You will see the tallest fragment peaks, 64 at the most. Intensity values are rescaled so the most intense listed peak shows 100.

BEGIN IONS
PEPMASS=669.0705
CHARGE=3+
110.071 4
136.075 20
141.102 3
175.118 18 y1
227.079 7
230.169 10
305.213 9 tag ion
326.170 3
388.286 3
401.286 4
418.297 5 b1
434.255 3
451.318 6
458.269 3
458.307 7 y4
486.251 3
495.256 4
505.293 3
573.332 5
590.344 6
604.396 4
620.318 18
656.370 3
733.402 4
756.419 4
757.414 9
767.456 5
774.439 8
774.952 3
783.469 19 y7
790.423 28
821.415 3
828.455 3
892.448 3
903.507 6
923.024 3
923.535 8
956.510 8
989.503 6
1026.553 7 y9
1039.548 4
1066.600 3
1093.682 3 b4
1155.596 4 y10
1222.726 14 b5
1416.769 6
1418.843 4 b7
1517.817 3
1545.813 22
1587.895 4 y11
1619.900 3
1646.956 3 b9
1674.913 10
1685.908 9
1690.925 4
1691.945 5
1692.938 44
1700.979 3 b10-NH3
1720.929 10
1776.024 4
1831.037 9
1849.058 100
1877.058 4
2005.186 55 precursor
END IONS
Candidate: [TMTpro]-LK[TMTpro]ENEPVEVALR (0.99)
Formula: C77[13C]14H155N19[15N]4O26
Theoretical neutral mass: 2004.1865 Da
Mass error: +1.6 ppm
Matched intensity: 25%
Bond coverage: 9 of 11
Order not shown by the fragments: P6-V7, A10-L11

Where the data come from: Proteolysis: trypsin. The peptides were measured on Orbitrap Exploris 480. Multiply charged fragments may be listed at their singly charged m/z, since the data were charge-deconvoluted.